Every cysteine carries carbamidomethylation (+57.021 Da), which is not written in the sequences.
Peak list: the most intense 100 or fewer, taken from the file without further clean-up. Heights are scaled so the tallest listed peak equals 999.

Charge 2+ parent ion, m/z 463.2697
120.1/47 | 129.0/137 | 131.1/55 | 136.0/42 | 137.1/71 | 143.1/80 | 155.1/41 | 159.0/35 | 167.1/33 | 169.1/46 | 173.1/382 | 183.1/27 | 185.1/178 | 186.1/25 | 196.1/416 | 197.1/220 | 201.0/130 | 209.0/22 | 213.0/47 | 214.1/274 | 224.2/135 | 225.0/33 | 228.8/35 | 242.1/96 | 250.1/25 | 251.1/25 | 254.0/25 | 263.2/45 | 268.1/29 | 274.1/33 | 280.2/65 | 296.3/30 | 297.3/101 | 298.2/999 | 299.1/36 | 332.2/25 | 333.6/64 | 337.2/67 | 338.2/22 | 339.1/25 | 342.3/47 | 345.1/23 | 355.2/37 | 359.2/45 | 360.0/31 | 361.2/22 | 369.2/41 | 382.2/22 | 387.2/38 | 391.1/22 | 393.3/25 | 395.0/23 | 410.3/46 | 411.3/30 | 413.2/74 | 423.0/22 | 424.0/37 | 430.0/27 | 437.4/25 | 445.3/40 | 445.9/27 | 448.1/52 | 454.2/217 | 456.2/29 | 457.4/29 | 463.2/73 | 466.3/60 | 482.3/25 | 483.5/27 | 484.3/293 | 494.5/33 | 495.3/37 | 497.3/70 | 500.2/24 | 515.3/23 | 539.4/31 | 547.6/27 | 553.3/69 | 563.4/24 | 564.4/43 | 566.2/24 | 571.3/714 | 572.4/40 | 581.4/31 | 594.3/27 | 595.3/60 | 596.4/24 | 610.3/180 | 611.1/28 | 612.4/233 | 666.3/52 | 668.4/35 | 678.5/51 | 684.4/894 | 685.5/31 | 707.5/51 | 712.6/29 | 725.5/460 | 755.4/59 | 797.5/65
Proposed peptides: {"QILSADLR[+10.0083]": "secure"}
Mods: a heavy SILAC label on R8
Monoisotopic mass: 924.5268 Da
Precursor mass error: -2.1 ppm
Matched intensity: 50%
Cleavages seen: 7 of 7
Observed mass: 924.525 Da
Order not fixed by the main ion series: none
Fragment matches: y1-H2O 167.1, y1 185.1, a2 214.1, b2-H2O 224.2, b2 242.1, y2-H2O 280.2, y2 298.2, b3-H2O 337.2, b3 355.2, y3 413.2, p-H2O^2 454.2, y4-H2O 466.3, y4 484.3, b5-H2O 495.3, y5-H2O 553.3, y5 571.3, y5 13C 572.4, b6-H2O 610.3, y6 684.4, y6 13C 685.5, y7 797.5

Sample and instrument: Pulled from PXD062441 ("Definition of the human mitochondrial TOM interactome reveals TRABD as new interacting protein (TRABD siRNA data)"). Sample source (organism): Homo sapiens. The study maps the human mitochondrial TOM complex interactome and identifies TRABD as a new interactor. In this dataset, HEK293 cells were treated with TRABD siRNA or non-targeting siRNA, SILAC labelled, and lysates were mixed to measure the effect of TRABD knockdown on the cellular proteome, in four biological replicates with a label switch. Sample conditions: strain: HEK293 Flp-In T-REx; material: whole cell lysate; medium: SILAC DMEM high glucose with 10% dialyzed FBS; time: 72 h after siRNA transfection; silac mix: TRABD siRNA versus non-targeting siRNA. Cleaved with trypsin. Fragment spectra were generated by HCD and measured on Orbitrap Ascend. Fragment masses are of low resolution, good to about 0.5 m/z.